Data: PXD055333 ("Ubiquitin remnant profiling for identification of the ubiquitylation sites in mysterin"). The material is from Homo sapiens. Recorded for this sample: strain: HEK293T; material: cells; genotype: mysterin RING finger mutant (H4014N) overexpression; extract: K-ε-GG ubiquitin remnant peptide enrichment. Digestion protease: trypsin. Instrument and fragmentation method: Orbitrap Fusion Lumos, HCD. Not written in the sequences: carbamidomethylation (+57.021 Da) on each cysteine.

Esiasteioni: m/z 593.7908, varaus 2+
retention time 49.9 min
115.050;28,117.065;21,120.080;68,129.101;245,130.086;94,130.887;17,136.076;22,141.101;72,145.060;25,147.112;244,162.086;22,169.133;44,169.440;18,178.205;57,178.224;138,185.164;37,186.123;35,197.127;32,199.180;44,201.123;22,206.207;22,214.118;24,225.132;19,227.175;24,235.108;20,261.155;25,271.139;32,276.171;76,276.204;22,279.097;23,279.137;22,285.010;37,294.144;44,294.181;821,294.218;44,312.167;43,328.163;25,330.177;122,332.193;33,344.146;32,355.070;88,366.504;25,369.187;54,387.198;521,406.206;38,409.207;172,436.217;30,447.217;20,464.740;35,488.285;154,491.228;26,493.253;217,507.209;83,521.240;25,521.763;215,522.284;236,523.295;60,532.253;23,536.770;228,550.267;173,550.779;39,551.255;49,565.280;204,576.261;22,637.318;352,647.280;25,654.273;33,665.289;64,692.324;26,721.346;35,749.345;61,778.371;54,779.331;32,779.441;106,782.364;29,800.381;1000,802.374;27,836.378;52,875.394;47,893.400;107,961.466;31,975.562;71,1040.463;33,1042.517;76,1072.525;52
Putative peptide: SGK(gg)YDLDFK (99%)
Elemental formula: C53H79N13O18 | Theoretical neutral mass: 1185.5666 Da | Explained intensity: 60% | Source protein: Alpha-enolase (ENO1, P06733) | Location: 254-262 | Taxon: Homo sapiens | Order not shown by the fragments: S1-G2
What each peak is: 117.07 a2, 120.08 imm(F), 129.10 y1-H2O, 130.09 y1-NH3, 136.08 imm(Y), 145.06 b2, 147.11 y1, 276.17 y2-H2O, 279.10 int YD, 294.18 y2, 344.15 int DLD, 369.19 b3-H2O, 387.20 b3, 406.21 int K(gg)Y, 409.21 y3, 507.21 int YDLD, 521.76 y7^2, 532.25 b4-H2O, 550.27 b4, 637.32 y5, 647.28 b5-H2O, 665.29 b5, 778.37 b6, 782.36 y6-H2O, 800.38 y6, 875.39 b7-H2O, 893.40 b7, 1040.46 b8, 1042.52 y7